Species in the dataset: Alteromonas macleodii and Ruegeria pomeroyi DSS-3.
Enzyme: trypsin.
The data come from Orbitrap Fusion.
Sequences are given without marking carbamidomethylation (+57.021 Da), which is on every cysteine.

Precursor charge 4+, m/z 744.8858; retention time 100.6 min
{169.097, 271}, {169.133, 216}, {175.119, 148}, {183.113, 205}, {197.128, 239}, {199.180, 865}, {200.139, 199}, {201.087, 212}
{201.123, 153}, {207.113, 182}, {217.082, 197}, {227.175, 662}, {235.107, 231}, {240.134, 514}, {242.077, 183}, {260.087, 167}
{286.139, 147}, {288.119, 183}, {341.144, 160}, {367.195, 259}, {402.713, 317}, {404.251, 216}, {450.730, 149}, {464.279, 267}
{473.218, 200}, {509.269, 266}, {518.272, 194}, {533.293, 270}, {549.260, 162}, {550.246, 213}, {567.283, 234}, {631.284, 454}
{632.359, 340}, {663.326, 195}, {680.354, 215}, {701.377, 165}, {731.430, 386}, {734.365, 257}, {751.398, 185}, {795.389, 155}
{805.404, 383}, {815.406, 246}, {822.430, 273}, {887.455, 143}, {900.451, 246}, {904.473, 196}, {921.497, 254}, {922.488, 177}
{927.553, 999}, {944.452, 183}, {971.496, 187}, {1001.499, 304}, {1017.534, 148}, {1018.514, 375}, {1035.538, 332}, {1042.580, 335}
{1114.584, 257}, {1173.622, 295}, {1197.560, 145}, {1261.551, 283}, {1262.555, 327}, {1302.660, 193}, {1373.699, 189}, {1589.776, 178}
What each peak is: 404.251 y(3) | 533.293 y(4) | 632.359 y(5) | 731.430 y(6) | 927.553 y(8) | 464.279 y(8)^2+ | 1042.580 y(9) | 1173.622 y(10) | 1302.660 y(11) | 1373.699 y(12) | 1589.776 y(14) | 795.389 y(14)^2+ | 887.455 y(16)^2+ | 971.496 y(18)^2+ | 680.354 b(6) | 751.398 b(7) | 822.430 b(8) | 921.497 b(9) | 1035.538 b(10) | 518.272 b(10)^2+ | 549.260 b(5)-H2O | 550.246 b(5)-NH3 | 663.326 b(6)-NH3 | 734.365 b(7)-NH3 | 367.195 b(7)-H2O^2+ | 805.404 b(8)-NH3 | 402.713 b(8)-H2O^2+ | 904.473 b(9)-NH3 | 1017.534 b(10)-H2O | 1018.514 b(10)-NH3 | 509.269 b(10)-H2O^2+ | 1114.584 b(11)-H2O | 200.139 a(2) | 169.097 internal PA | 169.133 internal PV-CO | 183.113 internal LS-H2O | 197.128 internal PV | 201.087 internal EA | 201.123 internal LS | 217.082 internal SE | 240.134 internal PAA | 288.119 internal SEA
Candidate: QVAMHIAAVNPAALSEAEMDPVVVEKEK
P(correct): 99%
PTMs: none | Molecular formula: C129H214N34O42S2 | Theoretical neutral mass: 2975.5096 Da | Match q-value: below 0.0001 | Protein: Elongation factor Ts (tsf, Q5LRZ5) | Organism: Ruegeria pomeroyi | Observed mass: 2975.514 Da | Order not fixed by the main ion series: Q1-I6, P11-A12, A13-L14, S15-E16, P21-V22, K26-K28